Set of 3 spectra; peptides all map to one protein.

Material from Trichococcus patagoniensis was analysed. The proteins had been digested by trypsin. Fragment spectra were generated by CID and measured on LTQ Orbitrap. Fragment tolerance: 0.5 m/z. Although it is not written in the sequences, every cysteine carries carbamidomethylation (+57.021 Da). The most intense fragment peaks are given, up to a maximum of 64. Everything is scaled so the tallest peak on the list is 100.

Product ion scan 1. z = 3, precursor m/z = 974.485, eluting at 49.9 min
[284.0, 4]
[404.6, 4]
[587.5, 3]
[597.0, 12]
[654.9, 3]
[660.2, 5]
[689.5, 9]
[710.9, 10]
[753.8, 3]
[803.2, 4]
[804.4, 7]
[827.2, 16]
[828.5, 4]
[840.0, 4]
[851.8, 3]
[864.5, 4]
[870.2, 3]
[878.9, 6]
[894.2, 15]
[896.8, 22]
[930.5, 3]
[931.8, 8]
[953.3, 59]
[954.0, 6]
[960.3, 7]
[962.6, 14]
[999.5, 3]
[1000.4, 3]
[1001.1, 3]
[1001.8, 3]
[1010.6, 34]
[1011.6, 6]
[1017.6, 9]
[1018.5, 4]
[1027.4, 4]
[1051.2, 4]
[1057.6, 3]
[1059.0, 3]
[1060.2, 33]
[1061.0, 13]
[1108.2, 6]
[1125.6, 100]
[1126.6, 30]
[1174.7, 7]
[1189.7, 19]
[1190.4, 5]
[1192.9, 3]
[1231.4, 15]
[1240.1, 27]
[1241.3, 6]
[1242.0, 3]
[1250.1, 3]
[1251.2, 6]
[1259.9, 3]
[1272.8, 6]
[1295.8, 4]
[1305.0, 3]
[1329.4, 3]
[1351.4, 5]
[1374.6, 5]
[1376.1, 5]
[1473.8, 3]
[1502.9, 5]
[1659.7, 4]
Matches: {"EIAETKMVDLNAADVEAAMRMVEGTAR": 0.99}
Peak assignments: {"y11^2+": 597.0, "y13^2+": 710.9, "b7": 803.2, "y23^3+": 827.2, "y25^3+": 894.2, "y17^2+": 896.8, "y26^3+": 931.8, "y18^2+": 953.3, "b9-H2O": 999.5, "b9-NH3": 1000.4, "y19^2+": 1010.6, "b9": 1017.6, "b9 M+1": 1018.5, "y20^2+": 1060.2, "y21^2+": 1125.6, "y11-H2O": 1174.7, "y22^2+": 1189.7, "y23-H2O^2+": 1231.4, "y23^2+": 1240.1}

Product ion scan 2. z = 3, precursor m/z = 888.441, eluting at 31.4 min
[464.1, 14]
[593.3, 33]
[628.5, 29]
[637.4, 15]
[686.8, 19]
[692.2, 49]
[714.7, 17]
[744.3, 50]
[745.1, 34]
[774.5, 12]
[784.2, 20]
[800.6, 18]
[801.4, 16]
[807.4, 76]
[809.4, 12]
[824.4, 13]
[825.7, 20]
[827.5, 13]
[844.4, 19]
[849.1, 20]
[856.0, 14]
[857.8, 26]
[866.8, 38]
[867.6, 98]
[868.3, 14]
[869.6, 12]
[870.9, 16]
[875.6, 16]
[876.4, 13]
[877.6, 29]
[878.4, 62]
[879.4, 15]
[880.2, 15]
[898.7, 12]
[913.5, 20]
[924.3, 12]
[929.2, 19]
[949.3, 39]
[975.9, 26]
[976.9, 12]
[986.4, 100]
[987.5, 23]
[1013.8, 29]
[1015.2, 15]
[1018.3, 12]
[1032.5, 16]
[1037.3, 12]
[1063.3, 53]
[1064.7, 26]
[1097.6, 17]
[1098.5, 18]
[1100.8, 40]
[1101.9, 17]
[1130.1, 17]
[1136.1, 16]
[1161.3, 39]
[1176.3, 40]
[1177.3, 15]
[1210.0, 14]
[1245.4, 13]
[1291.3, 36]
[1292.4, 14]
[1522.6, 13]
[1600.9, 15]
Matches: {"DQVKEIAETKMVDLNAADVEAAM(ox)R": 0.99}
Peak assignments: {"y4": 464.1, "y5": 593.3, "b11^2+ or y12-H2O^2+": 637.4, "b12^2+ or y13-H2O^2+": 686.8, "y6": 692.2, "b13^2+": 744.3, "y21^3+": 774.5, "b7": 784.2, "y7 or y22^3+": 807.4, "y15^2+": 825.7, "b15^2+": 857.8, "y8": 878.4, "y8 M+1": 879.4, "b8": 913.5, "b17^2+": 929.2, "y9": 949.3, "y18^2+": 975.9, "b18^2+": 986.4, "y19^2+": 1032.5, "y10": 1063.3, "b20^2+": 1100.8, "b21^2+": 1136.1, "y21^2+": 1161.3, "y11": 1176.3, "y11 M+1": 1177.3, "b23^2+ or a11": 1245.4, "y12": 1291.3, "y12 M+1": 1292.4}

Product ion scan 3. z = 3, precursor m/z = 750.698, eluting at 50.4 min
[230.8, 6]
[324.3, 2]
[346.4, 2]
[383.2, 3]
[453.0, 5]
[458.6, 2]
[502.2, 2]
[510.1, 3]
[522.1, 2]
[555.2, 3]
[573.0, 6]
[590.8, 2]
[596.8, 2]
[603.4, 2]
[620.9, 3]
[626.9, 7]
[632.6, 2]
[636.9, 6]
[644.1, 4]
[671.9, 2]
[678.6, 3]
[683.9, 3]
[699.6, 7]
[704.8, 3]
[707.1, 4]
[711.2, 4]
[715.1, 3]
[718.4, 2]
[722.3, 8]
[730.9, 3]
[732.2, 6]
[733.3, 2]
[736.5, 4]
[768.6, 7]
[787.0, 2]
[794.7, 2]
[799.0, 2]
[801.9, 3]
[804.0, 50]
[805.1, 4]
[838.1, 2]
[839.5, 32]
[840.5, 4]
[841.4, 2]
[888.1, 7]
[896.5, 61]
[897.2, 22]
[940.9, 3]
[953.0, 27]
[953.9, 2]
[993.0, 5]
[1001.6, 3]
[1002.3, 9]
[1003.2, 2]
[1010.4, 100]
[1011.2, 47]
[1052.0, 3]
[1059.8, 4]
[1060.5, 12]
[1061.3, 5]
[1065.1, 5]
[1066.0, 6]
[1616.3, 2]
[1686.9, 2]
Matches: {"MVDLNAADVEAAMRMVEGTAR": 0.99}
Peak assignments: {"b2": 230.8, "b5": 573.0, "y11^2+": 596.8, "b6": 644.1, "b7": 715.1, "y15^2+": 804.0, "y16^2+": 839.5, "y17^2+": 896.5, "y18^2+": 953.0, "y19^2+": 1010.4, "y20^2+": 1060.5}

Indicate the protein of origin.
Large ribosomal subunit protein uL11 (rplK, A0A2T5IJA7).

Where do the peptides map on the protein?
DQVKEIAETKMVDLNAADVEAAMR (103-126), EIAETKMVDLNAADVEAAMRMVEGTAR (107-133), MVDLNAADVEAAMRMVEGTAR (113-133).

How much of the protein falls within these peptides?
31 of 141 residues covered (22%).